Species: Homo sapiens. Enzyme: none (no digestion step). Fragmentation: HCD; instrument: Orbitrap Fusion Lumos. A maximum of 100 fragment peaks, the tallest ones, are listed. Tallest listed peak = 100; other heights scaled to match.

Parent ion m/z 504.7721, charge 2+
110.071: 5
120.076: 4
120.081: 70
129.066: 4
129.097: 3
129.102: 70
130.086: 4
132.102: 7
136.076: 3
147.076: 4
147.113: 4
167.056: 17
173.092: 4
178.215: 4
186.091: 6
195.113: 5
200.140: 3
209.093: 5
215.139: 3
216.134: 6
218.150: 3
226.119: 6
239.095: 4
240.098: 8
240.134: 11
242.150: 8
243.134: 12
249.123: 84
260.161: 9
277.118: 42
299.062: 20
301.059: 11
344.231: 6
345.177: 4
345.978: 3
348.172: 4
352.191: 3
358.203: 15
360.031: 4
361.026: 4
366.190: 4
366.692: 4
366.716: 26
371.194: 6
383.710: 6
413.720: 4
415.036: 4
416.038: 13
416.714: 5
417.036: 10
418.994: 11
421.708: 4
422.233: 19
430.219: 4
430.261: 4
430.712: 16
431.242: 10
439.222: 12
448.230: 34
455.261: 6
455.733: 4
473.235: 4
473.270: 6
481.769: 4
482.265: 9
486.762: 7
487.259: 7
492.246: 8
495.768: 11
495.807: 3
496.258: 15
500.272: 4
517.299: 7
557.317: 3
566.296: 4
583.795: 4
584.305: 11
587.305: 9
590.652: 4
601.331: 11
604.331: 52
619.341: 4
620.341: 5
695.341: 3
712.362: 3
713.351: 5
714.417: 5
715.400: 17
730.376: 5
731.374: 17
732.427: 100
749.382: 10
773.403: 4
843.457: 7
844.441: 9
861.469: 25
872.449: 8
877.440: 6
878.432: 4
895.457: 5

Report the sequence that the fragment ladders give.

Neutral mass 1007.530 Da (precursor m/z 504.7721, 2+).

The y ions, taken from the C-terminus, build up from water plus a proton (19.018):
y1 132.102: +113.084 = L/I
y2 260.161: +128.059 = Q
y4 517.299: +257.138 = tentatively E + K, or R + T, order unknown
y5 604.331: +87.032 = S
y6 732.427: +128.096 = K
y7 861.469: +129.042 = E
What remains between the final y ion and the whole peptide (MH+)? 147.07 = F

b ladder, read from the N-terminal end, beginning with a proton (1.007):
b2 277.118: +276.111 = tentatively E + F, order unknown
b4 492.246: +215.128 = tentatively K + S, order unknown
b5 620.341: +128.095 = K
b6 749.382: +129.041 = E
b7 877.440: +128.058 = Q
Last b -> MH+ - H2O (whole peptide): 113.09 = L/I

Result: FEKSKEQL, 1007.529 Da (calculated). The ladders do not distinguish L from I.

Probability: 99%
Fragment ions: y1 +L 132.102, y2 +Q 260.161, y4 +KE 517.299, y5 +S 604.331, y6 +K 732.427, y6^2+ 366.716, y7 +E 861.469, y7^2+ 431.242, b2 +FE 277.118, b4 +KS 492.246, b5 +K 620.341, b6 +E 749.382, b7 +Q 877.440, b7^2+ 439.222, y2-H2O 242.150, y2-NH3 243.134, y3-H2O 371.194, y4-NH3 500.272, y5-NH3 587.305, y6-H2O 714.417, y6-NH3 715.400, y6-NH3^2+ 358.203, y7-H2O 843.457, y7-NH3 844.441, y7-H2O^2+ 422.233, b6-H2O 731.374, b6-H2O^2+ 366.190, b7-H2O^2+ 430.219, b7-NH3^2+ 430.712, a2 249.123, prec-H2O^2+ 495.768, prec-NH3^2+ 496.258, KS internal 216.134, KSK internal 344.231, EKS internal 345.177, SKEQ internal 473.235, EKSK internal 473.270, immonium F 120.081